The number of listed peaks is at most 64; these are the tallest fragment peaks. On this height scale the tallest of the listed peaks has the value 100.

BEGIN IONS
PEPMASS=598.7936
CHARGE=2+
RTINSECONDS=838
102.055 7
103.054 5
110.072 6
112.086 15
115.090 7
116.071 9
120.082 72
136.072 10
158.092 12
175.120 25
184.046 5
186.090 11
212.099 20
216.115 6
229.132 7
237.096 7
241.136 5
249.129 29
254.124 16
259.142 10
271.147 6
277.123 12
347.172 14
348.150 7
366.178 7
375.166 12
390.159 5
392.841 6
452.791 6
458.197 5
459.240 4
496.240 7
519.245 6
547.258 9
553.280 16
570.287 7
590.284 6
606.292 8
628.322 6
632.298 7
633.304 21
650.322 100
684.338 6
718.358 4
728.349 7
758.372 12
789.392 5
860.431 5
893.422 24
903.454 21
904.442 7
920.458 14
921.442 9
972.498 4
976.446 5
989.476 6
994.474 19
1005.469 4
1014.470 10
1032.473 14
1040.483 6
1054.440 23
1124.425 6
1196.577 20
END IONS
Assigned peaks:
175.120: y1
553.280: y5
650.322: y6
920.458: y8
277.123: b2
547.258: b4
758.372: b7
158.092: y1-NH3
259.142: y2-NH3
633.304: y6-NH3
789.392: y7-NH3
903.454: y8-NH3
1032.473: y9-NH3
590.284: prec-NH3 2+
1196.577: prec
375.166: int(PGGY)
102.055: E immonium
112.086: R-NH3 immonium
120.082: F immonium
ID: FENRPGGYTR, high
Error: -0.6 ppm
Intensity explained: 51%
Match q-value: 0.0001
Protein: Large ribosomal subunit protein bL17 (rplQ, Q8NSV1)
Location: 87-96
Stretches of unproven order: F1-E2, N3-R4, Y8-T9

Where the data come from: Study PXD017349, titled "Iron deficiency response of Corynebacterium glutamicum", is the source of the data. Material from Corynebacterium glutamicum ATCC 13032 was analysed. Conditions of this sample: strain: ATCC 13032; genotype: wild type; material: cells; medium: glucose minimal medium; time: late exponential phase; treatment: regular iron; dose: 36 µM iron. The sample was digested using trypsin. Mass spectrometer used: TripleTOF 6600.